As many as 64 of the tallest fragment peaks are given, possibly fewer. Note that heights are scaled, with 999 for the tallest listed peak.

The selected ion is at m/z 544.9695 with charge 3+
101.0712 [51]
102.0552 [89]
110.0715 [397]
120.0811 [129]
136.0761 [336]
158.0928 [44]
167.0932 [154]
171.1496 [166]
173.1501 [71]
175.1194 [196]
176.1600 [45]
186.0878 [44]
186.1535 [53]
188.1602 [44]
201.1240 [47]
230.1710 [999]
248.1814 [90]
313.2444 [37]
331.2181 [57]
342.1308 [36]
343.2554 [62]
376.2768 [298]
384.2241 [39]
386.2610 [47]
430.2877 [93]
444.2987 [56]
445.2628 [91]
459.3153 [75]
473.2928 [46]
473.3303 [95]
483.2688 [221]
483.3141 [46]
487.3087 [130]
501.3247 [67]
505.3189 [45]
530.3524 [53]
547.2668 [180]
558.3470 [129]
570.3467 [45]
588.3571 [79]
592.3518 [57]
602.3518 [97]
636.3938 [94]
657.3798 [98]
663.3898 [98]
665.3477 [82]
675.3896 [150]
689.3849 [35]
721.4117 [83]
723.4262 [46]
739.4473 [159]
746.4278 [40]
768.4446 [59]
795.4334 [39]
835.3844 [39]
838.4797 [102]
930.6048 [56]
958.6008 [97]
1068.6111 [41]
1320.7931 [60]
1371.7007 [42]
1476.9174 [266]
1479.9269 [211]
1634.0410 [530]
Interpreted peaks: intact tag = 230.1710, y4-CH4SO = 483.2688, y1 = 175.1194, y4 = 547.2668, b5 = 675.3896, b5-H2O = 657.3798, a3 = 473.3303, b2 = 430.2877, b4 = 588.3571, b3 = 501.3247, b1 = 331.2181, imm(Q) = 101.0712, b3-H2O = 483.3141, b4-H2O = 570.3467, y1-NH3 = 158.0928
Putative IDs: {"[TMT6plex]-TVASSLGQIPM[Oxidation]QR": "99%"}
Modifications: a TMT 6/10/11-plex tag on the N-terminus and oxidation on M11
Error: -0.1 ppm
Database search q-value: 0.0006
Taxon: Homo sapiens

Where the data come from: The sample was obtained from Homo sapiens. The sample: strain: iPSC line with NKX2-1 GFP and SFTPC tdTomato reporters; material: iPSC-derived alveolar epithelial type 2 cells; genotype: doxycycline-inducible KRAS G12D in AAVS1; extract: whole proteome; tmt mix: doxycycline vs vehicle. For digestion, trypsin was used. MS used: Q Exactive HF-X. Where isotope peaks gave a fragment's charge, it was converted to its singly charged m/z.